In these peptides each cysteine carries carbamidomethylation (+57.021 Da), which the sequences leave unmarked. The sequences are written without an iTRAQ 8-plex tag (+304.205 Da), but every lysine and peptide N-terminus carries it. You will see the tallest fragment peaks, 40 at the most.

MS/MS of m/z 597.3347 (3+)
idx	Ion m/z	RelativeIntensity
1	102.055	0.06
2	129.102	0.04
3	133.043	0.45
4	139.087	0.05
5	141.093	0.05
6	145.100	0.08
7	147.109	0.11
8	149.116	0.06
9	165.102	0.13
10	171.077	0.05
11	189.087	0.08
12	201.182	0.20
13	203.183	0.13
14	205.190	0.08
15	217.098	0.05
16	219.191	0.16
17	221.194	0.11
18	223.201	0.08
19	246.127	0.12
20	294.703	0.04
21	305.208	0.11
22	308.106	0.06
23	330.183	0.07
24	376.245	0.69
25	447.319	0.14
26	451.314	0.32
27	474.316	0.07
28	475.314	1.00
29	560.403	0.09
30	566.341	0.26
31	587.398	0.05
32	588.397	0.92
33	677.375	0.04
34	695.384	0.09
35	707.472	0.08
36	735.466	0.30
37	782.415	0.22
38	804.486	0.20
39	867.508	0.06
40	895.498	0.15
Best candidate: AVLFCLSEDK
Probability correct: 0.99
Not ruled out: -
Mods: only the fixed ones
Chemical formula: C66[13C]14H132N18[15N]2O23S
Calculated monoisotopic mass: 1788.9905 Da
Precursor mass error: -4.6 ppm
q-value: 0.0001
Neutral mass: 1788.982 Da
Residues the ladder does not order: none
Assignments: {"102.055": "imm(E)", "133.043": "imm(C(cam))", "305.208": "whole tag", "308.106": "int. FC", "376.245": "b1", "447.319": "a2", "451.314": "y1", "475.314": "b2", "560.403": "a3", "566.341": "y2", "588.397": "b3", "677.375": "y3-H2O", "695.384": "y3", "707.472": "a4", "735.466": "b4", "782.415": "y4", "895.498": "b5"}

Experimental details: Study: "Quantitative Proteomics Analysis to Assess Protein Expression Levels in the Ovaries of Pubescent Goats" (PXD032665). The origin of the sample is Capra hircus. Sample conditions: strain: Anhui white goat; material: ovary; itraq mix: prepubertal and pubertal ovaries. Proteolytic enzyme: trypsin. These spectra were measured on Q Exactive HF.